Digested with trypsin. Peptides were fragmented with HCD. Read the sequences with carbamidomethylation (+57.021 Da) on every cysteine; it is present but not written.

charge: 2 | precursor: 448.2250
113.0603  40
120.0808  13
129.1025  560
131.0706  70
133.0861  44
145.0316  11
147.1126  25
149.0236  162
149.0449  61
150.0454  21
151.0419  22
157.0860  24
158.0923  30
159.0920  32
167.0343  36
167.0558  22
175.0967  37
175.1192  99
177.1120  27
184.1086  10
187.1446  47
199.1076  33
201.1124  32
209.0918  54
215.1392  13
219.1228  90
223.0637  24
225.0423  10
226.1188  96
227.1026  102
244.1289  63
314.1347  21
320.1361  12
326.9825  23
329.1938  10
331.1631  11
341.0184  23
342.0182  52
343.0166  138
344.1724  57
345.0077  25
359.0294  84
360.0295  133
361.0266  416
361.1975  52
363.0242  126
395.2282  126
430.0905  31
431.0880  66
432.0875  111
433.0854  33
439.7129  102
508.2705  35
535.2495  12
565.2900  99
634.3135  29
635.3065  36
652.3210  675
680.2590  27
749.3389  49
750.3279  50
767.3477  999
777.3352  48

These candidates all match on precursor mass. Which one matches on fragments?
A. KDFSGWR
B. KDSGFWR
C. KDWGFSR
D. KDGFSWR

Which one? B, KDSGFWR.

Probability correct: 99%
Identified fragments: immonium F 120.0808; y1-NH3+ 158.0923; immonium W 159.0920; y1+ 175.1192; b2-H2O+ 226.1188; b2-NH3+ 227.1026; b2+ 244.1289; b3-NH3+ 314.1347; b3+ 331.1631; y2-NH3+ 344.1724; y2+ 361.1975; parent-NH3++ 439.7129; y3+ 508.2705; b5+ 535.2495; y4+ 565.2900; y5-H2O+ 634.3135; y5+ 652.3210; y6-H2O+ 749.3389; y6-NH3+ 750.3279; y6+ 767.3477